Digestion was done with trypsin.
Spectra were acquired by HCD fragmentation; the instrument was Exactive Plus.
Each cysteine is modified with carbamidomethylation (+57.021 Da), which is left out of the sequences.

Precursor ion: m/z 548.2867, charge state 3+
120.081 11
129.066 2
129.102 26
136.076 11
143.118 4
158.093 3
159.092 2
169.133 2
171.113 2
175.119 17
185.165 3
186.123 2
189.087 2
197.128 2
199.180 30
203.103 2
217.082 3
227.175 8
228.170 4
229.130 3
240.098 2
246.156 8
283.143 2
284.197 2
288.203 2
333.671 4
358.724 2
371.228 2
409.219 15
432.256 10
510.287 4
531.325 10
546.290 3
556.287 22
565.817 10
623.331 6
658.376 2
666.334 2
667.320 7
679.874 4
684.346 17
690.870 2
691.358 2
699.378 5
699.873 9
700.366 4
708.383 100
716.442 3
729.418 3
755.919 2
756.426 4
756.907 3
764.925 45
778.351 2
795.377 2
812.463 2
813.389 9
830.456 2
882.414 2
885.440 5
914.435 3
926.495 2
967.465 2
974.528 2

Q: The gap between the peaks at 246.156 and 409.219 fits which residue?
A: The two peaks differ by 163.063; this matches tyrosine (Y), residue mass 163.063.

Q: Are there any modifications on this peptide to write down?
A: Modifications to report: none.

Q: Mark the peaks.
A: 120.081: Imm-F, 136.076: Imm-Y, 158.093: y1-NH3, 175.119: y1, 228.170: b2, 229.130: y2-NH3, 246.156: y2, 409.219: y3, 556.287: y4, 658.376: b6, 667.320: y5-NH3, 684.346: y5, 729.418: b7, 795.377: y6-H2O, 813.389: y6, 830.456: b8, 914.435: y7, 967.465: y8-H2O

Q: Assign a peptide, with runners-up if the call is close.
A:
#1 VKLTSEATEQFYAR, very high, 99%
Looks chimeric with: ILGIDREEGKVSLGR [z=3] - 227.175: b2, 284.197: b3, 432.256: y4, 531.325: y5, 716.442: y7, 926.495: b8, 974.528: y9